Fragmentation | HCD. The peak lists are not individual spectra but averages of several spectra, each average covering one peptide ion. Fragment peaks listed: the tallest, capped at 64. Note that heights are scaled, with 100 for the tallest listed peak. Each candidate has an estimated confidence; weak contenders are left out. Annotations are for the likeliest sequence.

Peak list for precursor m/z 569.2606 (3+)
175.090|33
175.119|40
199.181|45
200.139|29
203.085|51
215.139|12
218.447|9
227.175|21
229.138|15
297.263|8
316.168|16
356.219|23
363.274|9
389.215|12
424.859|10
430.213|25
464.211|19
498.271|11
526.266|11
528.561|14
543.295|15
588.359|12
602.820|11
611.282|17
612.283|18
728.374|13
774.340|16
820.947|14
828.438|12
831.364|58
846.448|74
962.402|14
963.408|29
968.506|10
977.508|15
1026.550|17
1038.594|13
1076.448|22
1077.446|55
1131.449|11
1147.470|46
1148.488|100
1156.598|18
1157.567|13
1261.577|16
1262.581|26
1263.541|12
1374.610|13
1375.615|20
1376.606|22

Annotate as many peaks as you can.
175.119 = y1; 464.211 = y4; 611.282 = y5; 774.340 = y6; 831.364 = y7; 203.085 = b2; 316.168 = b3; 430.213 = b4; 543.295 = b5; 728.374 = b7; 526.266 = b5-NH3; 175.090 = a2

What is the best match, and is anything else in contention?
AMLNIANM[Oxidation]GYFSSDR
Certainty: near certain, 99%
Close rivals: none found

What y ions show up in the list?
y1, y4, y5, y6 and y7.